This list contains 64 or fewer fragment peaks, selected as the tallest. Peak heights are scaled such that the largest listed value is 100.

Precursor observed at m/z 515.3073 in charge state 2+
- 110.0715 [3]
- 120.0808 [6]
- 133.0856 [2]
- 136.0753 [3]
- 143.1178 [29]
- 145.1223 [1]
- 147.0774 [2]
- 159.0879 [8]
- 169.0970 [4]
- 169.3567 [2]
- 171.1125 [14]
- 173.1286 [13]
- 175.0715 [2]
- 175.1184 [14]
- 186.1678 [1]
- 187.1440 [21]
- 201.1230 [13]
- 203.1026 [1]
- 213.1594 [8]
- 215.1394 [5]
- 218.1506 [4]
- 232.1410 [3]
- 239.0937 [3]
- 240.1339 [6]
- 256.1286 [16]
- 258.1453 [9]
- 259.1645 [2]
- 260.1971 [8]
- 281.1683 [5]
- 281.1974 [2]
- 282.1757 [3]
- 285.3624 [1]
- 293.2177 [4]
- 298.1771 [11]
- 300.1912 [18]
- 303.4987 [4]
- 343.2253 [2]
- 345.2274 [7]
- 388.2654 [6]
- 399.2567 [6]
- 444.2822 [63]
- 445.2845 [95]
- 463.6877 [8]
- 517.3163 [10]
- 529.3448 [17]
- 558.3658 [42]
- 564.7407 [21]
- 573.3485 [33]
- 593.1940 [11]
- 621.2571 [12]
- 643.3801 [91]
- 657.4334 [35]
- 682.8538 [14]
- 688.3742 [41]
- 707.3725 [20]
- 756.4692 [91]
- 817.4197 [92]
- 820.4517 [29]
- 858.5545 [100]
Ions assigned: 175.1184 (y1+ +R); 232.1410 (y2+ +G); 345.2274 (y3+ +L); 529.3448 (y5+ +AL); 643.3801 (y6+ +N); 756.4692 (y7+ +I); 175.0715 (b2+ +SS); 256.1286 (b3-H2O+); 147.0774 (a2+); 300.1912 (internal SVI)
First choice: SSVINALLGR (confident)
Formula: C44H80N14O14
Matched intensity: 24%
Bonds covered: 7 of 9
Protein match: G domain-containing protein (CHLRE_14g616600v5, A0A2K3CXP1)
Residues: 447-456
Stretches of unproven order: A6-L7

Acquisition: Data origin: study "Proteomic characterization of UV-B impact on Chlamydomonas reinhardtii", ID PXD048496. The specimen is from Chlamydomonas reinhardtii. Sample details: material: cells, membrane-enriched pellet; treatment: control (UV-B blocked); time: 16 h; medium: High Salt Medium. Digest: trypsin. Instrument | Q Exactive HF.